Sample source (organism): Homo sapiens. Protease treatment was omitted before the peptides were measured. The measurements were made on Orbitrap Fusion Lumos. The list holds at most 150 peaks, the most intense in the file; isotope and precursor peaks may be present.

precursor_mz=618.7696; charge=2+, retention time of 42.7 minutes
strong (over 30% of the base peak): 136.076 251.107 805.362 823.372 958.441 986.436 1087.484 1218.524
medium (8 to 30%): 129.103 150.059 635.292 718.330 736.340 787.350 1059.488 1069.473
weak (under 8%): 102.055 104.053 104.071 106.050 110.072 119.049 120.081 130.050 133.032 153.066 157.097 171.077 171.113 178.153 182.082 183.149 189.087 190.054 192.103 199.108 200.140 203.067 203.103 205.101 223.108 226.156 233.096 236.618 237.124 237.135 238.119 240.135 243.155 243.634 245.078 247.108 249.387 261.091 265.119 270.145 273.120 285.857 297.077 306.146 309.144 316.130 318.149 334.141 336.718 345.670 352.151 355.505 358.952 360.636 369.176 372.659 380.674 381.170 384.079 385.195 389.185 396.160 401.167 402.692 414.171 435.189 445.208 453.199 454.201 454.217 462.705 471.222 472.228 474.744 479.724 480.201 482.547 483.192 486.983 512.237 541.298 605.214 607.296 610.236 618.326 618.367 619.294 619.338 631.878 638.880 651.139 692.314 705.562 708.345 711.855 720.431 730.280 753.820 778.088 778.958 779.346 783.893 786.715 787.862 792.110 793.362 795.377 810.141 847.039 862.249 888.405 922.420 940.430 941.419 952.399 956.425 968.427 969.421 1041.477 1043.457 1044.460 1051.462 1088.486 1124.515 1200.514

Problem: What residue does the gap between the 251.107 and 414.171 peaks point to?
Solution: The residue matching the gap of 163.064 is tyrosine (Y), residue mass 163.063.

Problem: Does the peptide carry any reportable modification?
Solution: No, there is none to report.

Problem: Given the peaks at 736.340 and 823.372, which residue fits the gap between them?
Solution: Observed 87.032, residue mass 87.032, matched to serine (S).

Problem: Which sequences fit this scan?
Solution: RNNSYTSYTM
Est. probability: 99%

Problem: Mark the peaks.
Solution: 104.053 imm(M), 136.076 imm(Y), 150.059 y1, 171.077 internal TS-H2O, 189.087 internal TS, 233.096 y2-H2O, 237.124 internal YT-CO, 243.155 a2, 247.108 internal YT-H2O, 251.107 y2, 265.119 internal YT, 309.144 b5-H2O 2+, 318.149 b5 2+, 334.141 internal SYT-H2O, 352.151 internal SYT, 385.195 b3, 396.160 y3-H2O, 414.171 y3, 453.199 internal TSYT, 454.201 internal TSYT isotope, 454.217 b4-H2O, 472.228 b4, 483.192 y4-H2O, 607.296 a5, 635.292 b5, 708.345 a6, 718.330 b6-H2O, 736.340 b6, 795.377 a7, 805.362 b7-H2O, 823.372 b7, 958.441 a8, 968.427 b8-H2O, 986.436 b8, 1059.488 a9, 1069.473 b9-H2O, 1087.484 b9, 1088.486 b9 isotope

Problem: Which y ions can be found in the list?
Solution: y1, y2 and y3.

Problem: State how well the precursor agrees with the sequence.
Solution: The computed m/z is 618.7693; the error is therefore +0.5 ppm.

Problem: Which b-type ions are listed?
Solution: b3, b4, b5, b6, b7, b8 and b9.

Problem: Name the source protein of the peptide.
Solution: Sodium-dependent phosphate transporter 1 (SLC20A1, Q8WUM9), residues 414 to 423.